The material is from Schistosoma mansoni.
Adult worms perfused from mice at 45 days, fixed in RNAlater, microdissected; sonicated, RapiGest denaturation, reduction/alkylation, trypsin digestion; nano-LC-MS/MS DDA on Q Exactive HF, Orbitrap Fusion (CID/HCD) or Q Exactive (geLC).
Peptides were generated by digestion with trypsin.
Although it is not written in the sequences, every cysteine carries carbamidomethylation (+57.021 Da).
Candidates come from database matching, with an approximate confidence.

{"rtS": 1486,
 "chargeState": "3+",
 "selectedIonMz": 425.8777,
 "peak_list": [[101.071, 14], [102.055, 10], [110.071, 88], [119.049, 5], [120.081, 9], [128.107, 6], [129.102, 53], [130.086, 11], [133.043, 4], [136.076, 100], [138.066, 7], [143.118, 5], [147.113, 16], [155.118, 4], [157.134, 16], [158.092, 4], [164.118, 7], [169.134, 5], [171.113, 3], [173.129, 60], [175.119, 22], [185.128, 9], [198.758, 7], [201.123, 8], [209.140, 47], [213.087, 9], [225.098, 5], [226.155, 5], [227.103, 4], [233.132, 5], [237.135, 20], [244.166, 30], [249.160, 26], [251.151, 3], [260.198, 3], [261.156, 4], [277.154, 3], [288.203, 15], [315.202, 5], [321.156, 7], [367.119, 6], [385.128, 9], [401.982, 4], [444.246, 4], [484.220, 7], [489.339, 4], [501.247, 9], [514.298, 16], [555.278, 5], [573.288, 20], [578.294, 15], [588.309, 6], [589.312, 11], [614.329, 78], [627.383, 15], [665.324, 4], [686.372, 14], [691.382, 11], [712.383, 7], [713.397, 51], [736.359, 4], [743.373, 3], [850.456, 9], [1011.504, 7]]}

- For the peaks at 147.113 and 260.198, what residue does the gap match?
  They sit 113.085 apart, and that matches leucine or isoleucine (L/I) (residue mass 113.084).

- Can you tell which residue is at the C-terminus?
  It is lysine (K).

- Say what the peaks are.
  147.113 is y1+, 260.198 is y2+, 578.294 is y5+, 691.382 is y6+, 201.123 is b2+, 129.102 is y1-H2O+, 130.086 is y1-NH3+, 514.298 is y5-CH4SO+, 627.383 is y6-CH4SO+, 1011.504 is y9-CH4SO+, 173.129 is a2+, 367.119 is int(CSH-H2O), 385.128 is int(CSH), 110.071 is imm H, 133.043 is imm C(cam)

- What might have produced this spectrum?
  - TVCSHIGNM[Oxidation]IK 99%
Probable second peptide in the scan: YLEEAPK [z=2] - 244.166 is y2+, 277.154 is b2+, 315.202 is y3+, 444.246 is y4+, 573.288 is y5+, 686.372 is y6+